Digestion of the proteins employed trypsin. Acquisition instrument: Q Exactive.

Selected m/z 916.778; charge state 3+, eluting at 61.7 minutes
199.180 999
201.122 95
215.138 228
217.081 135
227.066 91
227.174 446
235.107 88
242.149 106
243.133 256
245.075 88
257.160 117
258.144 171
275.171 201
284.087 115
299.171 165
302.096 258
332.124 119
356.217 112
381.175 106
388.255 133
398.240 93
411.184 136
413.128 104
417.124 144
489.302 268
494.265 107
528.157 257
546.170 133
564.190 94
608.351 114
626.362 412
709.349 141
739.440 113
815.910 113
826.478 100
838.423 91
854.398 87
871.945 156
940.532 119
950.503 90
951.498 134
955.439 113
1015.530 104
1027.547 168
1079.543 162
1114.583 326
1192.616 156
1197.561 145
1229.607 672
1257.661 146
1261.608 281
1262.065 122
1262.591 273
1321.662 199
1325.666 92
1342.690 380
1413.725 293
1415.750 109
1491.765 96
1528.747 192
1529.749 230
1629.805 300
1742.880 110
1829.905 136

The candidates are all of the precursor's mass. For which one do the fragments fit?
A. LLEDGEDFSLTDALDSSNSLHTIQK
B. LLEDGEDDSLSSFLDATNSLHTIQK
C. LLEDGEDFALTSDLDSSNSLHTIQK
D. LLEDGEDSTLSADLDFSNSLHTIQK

A

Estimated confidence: 99%
Ions assigned: 199.180 a2; 201.122 int SL; 215.138 int LT; 217.081 int TD; 227.066 int ED-H2O; 227.174 b2; 235.107 int FS; 242.149 int IQ; 243.133 int LE; 245.075 int ED; 257.160 y2-H2O; 258.144 y2-NH3; 275.171 y2; 284.087 int EDG-H2O; 302.096 int EDG; 356.217 b3; 388.255 y3; 417.124 int DGED; 489.302 y4; 608.351 y5-H2O; 626.362 y5; 739.440 y6; 826.478 y7; 871.945 y16 2+; 1027.547 y9; 1114.583 y10; 1229.607 y11; 1325.666 y12-NH3; 1342.690 y12; 1413.725 y13; 1528.747 y14; 1529.749 y14 M+1; 1629.805 y15; 1742.880 y16; 1829.905 y17